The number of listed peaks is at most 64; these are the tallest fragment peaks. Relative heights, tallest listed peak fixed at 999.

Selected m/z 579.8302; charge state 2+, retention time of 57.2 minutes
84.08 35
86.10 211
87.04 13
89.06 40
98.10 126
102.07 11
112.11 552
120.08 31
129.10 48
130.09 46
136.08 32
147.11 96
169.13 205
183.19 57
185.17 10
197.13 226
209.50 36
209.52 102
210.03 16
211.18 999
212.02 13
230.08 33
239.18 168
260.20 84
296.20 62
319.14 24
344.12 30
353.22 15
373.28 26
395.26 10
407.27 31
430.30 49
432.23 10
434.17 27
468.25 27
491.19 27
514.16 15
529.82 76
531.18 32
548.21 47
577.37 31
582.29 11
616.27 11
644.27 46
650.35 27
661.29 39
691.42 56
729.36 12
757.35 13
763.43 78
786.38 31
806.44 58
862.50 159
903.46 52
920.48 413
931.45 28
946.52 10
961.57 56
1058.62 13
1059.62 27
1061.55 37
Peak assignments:
- 211.18: a2
- 920.48: y8
- 86.10: immonium L/I
- 239.18: b2
- 98.10: a1
- 147.11: y1
- 260.20: y2
- 806.44: y7
- 691.42: y6
- 903.46: y8-NH3
- 430.30: y4
- 129.10: y1-H2O
- 130.09: y1-NH3
- 84.08: immonium K-NH3
- 230.08: internal ND
- 577.37: y5
- 786.38: b7
- 120.08: immonium F
- 344.12: internal NDN
- 468.25: b4
- 491.19: internal NDNF
- 434.17: internal DNFG
- 373.28: y3
- 319.14: internal NFG
- 353.22: b3
- 729.36: b6
- 582.29: b5
- 432.23: internal NFGI
What it could be:
- (+26.02)-VINDNFGIIK: moderate
Precursor neutral mass: 1157.646 Da

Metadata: Taxon: Synechocystis sp. PCC 6803 substr. GT-I. The sample: strain: PCC 6803 substrain GT-I; material: cells; medium: BG-11; setting: turbidostat photobioreactor, artificial day-night light regime, 7% CO2. Enzymatic digestion was performed using trypsin. Precursors were fragmented using HCD; instrument: Q Exactive HF.